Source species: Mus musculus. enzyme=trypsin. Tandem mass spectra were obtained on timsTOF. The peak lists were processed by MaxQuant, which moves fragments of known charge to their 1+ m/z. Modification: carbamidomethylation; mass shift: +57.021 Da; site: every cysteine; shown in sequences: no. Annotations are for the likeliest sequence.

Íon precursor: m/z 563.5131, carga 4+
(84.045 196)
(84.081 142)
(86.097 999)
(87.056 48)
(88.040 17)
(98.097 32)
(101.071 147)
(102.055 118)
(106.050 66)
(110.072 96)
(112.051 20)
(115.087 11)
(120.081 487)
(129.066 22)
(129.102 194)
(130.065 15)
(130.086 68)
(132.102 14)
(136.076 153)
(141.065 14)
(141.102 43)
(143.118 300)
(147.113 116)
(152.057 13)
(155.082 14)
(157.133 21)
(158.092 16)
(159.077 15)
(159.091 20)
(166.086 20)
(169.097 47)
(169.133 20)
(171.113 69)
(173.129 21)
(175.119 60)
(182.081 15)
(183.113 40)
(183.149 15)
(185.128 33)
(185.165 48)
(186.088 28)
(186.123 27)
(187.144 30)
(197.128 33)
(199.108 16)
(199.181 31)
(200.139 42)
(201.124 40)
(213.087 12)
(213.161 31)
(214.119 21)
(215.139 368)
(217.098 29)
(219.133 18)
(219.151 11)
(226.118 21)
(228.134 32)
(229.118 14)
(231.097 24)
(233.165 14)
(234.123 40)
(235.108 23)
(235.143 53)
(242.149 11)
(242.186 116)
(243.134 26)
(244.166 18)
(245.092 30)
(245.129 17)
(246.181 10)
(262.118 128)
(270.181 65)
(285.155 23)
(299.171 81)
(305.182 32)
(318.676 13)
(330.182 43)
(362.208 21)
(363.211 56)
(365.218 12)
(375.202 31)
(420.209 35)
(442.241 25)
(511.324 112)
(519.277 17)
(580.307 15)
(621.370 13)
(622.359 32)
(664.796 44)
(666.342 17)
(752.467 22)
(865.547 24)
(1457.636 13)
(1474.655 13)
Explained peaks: 84.045 [imm. E-18], 84.081 [imm. K-17], 86.097 [imm. L/I], 87.056 [imm. N], 88.040 [imm. D], 101.071 [imm. Q], 102.055 [imm. E], 110.072 [imm. H], 120.081 [imm. F], 129.102 [y1-18], 130.086 [y1-17], 143.118 [a2], 147.113 [y1], 171.113 [b2], 200.139 [y2-18], 201.124 [y2-17], 305.182 [y3], 375.202 [internal-QFV], 420.209 [y4], 519.277 [y5], 664.796 [b12^2+], 666.342 [y6], 1457.636 [b13]
Possible identities:
#1 LGEHNINVLEGNEQFVDSAK and a calcium ion in place of two protons (+37.947 Da), position not fixed by the fragments (0.40)
Precursor neutral mass: 2250.023 Da